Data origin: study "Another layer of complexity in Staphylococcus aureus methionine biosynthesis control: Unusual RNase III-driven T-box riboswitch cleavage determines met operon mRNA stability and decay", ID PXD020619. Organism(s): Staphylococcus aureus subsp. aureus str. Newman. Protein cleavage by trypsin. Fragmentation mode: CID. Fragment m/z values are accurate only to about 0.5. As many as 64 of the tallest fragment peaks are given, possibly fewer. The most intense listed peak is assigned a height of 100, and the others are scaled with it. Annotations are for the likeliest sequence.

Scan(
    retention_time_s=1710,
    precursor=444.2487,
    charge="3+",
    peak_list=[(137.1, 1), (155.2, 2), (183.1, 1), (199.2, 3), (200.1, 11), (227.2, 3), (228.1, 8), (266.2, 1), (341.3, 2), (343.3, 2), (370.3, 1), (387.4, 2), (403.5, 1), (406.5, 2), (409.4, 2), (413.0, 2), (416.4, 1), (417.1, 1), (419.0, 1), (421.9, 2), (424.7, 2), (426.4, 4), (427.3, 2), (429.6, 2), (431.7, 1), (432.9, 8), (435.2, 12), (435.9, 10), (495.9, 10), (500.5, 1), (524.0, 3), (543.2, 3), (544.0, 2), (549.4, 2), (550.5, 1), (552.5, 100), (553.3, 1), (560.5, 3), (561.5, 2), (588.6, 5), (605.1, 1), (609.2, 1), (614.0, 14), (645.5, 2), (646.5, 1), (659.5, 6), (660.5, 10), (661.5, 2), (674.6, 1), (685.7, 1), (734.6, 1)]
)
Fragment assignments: 200.1 is a2, 227.2 is y5^2, 228.1 is b2, 435.2 is y5-H2O, 495.9 is y10^2, 552.5 is y11^2
Peptide: NIINHSQAGAVAK(+8.01)
Match confidence: 99%
Competing matches: none in contention
Modifications: a heavy SILAC label on K13 | Molecular formula: C50[13C]6H95N17[15N]2O18 | Monoisotopic mass: 1329.7244 Da | Intensity explained: 54% | Bond coverage: 3 of 12 | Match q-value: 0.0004 | Precursor neutral mass: 1329.724 Da | Residues whose order the peaks leave open: N1-I2, N4-A8, G9-K13